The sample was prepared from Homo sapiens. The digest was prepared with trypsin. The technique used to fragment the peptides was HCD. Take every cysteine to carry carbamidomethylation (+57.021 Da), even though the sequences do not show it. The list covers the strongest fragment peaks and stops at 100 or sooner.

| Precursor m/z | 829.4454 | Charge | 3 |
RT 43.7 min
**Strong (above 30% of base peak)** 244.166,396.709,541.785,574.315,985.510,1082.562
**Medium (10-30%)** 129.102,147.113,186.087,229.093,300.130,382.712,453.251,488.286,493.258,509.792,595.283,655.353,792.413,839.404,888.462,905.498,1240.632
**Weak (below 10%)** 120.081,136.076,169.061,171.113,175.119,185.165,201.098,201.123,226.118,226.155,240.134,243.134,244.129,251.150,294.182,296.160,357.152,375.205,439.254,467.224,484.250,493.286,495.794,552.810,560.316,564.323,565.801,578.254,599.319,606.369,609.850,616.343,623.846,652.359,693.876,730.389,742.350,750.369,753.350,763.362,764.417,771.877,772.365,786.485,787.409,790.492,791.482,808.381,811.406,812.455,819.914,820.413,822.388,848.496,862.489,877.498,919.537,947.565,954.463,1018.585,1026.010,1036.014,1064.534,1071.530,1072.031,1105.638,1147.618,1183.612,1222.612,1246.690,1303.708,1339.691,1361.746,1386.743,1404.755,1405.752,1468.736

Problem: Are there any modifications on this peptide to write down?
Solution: Yes, it is modified: carbamylation on the N-terminus.

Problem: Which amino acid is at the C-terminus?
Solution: Lysine [K].

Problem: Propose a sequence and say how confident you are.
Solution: (carb)-GQAGGKLHIIEVGTPPTGNQPFPK
Estimated probability: 99%
Not ruled out: n/a

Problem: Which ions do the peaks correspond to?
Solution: 120.081 (immonium F); 129.102 (y1-18); 147.113 (y1); 186.087 (int. AGG); 201.098 (a2); 226.118 (int. QP); 226.155 (y2-18); 229.093 (b2); 243.134 (int. IE); 244.166 (y2); 251.150 (int. LH); 296.160 (int. TPP); 300.130 (b3); 357.152 (b4); 396.709 (b8^2+); 453.251 (b9^2+); 467.224 (int. PPTGN); 484.250 (y9-18^2+); 488.286 (y4); 493.258 (y9^2+); 509.792 (b10^2+); 541.785 (y10^2+); 565.801 (b11-17^2+); 574.315 (b11^2+); 595.283 (int. PPTGNQ); 599.319 (y5-17); 616.343 (y5); 623.846 (b12^2+); 652.359 (b13^2+); 655.353 (b7); 693.876 (b14-18^2+); 730.389 (y6); 764.417 (a8); 787.409 (y7); 792.413 (b8); 877.498 (a9); 888.462 (y8); 905.498 (b9); 985.510 (y9); 1018.585 (b10); 1082.562 (y10); 1147.618 (b11); 1183.612 (y11); 1222.612 (y12-18); 1240.632 (y12); 1246.690 (b12); 1303.708 (b13); 1339.691 (y13); 1386.743 (b14-18); 1404.755 (b14); 1405.752 (b14 isotope); 1468.736 (y14)

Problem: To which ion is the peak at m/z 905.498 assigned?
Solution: Identity of m/z 905.498: b9 - the first 9 residues (GQAGGKLHI), charge 1+.